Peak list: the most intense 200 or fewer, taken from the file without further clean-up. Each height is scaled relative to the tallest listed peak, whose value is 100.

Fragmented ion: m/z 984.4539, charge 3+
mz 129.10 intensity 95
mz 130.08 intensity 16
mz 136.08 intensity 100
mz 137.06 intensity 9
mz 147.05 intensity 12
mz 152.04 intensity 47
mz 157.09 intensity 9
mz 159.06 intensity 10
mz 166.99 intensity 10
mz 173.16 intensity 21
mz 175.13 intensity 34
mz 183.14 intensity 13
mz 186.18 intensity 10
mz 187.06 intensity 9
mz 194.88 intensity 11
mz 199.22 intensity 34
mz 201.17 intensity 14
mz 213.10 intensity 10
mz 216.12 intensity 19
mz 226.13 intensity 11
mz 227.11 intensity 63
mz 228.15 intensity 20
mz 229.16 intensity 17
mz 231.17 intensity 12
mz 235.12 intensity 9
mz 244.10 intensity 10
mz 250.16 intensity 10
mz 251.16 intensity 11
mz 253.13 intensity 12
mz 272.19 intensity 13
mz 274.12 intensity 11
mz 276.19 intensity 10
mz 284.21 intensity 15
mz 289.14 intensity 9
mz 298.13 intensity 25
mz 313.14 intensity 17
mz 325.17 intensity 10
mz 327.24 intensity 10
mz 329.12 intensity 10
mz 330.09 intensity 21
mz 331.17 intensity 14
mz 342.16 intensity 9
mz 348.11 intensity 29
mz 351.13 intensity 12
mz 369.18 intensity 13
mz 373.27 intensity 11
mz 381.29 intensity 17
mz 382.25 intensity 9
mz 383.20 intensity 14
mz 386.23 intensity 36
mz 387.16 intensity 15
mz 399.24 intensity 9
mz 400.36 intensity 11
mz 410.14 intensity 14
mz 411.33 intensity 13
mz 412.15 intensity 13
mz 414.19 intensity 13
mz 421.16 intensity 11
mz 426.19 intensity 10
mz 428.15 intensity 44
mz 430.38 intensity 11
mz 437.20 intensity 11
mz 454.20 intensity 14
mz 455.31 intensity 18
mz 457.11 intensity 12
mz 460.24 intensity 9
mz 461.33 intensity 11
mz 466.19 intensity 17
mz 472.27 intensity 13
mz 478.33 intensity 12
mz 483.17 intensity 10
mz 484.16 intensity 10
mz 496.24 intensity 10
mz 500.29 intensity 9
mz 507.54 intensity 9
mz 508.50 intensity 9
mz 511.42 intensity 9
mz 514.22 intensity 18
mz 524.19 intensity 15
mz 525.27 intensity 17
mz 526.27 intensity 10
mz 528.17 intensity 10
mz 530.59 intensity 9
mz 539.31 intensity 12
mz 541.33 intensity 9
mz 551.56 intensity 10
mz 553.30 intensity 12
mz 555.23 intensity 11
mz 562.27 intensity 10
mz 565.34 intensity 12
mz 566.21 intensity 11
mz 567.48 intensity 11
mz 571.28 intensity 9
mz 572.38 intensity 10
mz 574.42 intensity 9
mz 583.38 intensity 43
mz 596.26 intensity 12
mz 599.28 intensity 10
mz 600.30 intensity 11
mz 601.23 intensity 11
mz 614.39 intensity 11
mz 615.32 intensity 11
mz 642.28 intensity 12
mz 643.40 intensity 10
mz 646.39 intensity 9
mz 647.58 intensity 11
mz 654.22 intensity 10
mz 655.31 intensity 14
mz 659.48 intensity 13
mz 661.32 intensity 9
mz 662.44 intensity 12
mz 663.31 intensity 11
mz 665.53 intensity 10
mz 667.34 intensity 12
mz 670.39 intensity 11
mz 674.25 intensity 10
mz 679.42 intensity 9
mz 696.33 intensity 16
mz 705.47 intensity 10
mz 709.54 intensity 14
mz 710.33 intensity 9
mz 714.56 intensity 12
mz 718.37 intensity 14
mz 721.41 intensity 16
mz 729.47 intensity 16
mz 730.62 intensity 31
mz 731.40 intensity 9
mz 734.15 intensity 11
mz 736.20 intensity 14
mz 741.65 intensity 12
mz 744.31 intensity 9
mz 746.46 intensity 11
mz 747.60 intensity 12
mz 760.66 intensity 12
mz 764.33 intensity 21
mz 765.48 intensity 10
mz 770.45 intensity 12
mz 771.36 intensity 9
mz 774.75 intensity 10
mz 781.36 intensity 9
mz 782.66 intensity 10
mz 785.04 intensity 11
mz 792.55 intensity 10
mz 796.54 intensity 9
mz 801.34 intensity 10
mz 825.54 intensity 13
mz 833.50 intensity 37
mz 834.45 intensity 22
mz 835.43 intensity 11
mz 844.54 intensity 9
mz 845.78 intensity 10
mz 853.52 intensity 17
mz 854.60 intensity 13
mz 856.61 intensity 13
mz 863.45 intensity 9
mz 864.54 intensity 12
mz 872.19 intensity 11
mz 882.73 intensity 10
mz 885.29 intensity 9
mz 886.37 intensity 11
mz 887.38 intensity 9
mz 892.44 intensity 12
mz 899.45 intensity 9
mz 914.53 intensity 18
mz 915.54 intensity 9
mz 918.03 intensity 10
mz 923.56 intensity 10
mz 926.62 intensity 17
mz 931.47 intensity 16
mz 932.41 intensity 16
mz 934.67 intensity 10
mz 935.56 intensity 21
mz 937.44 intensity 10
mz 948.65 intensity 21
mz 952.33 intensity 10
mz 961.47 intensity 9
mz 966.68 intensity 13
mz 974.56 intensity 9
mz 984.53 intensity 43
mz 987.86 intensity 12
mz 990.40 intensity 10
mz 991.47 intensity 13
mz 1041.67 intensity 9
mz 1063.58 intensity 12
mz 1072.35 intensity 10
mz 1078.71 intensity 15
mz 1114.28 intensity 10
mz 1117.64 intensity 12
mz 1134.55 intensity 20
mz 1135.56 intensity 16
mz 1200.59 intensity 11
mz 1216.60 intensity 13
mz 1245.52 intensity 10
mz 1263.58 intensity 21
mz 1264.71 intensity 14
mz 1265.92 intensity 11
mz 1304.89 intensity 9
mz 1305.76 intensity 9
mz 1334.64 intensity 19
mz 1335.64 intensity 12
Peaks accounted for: 136.08: imm Y, 175.13: y1, 289.14: y2, 325.17: b3, 386.23: y3, 454.20: b4, 525.27: b5, 553.30: y4, 583.38: y5-H3PO4, 833.50: y7-H3PO4 or y22+++, 931.47: y7 or y16++, 991.47: b9, 1134.55: y10-H3PO4, 1135.56: y10-H3PO4 isotope, 1263.58: y11-H3PO4, 1264.71: y11-H3PO4 isotope, 1334.64: y12-H3PO4, 1335.64: y12-H3PO4 isotope
Best hit: VKPEATDSYVSQLTAEADDHLQS(ph)PNR
Posterior probability: 99%
Modifications: phosphorylation on S23
Chemical formula: C121H192N35O49P
Calculated monoisotopic mass: 2950.3346 Da
From protein: Adhesion G protein-coupled receptor L2 (Adgrl2, Q8JZZ7)
Residues: 1371-1396
Species: Mus musculus
Order not shown by the fragments: V1-P3, T6-Y9, V10-Q22

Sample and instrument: The sample was prepared from Mus musculus. Recorded on Orbitrap Fusion Lumos. Low-resolution MS/MS; allow 0.5 m/z on fragment masses.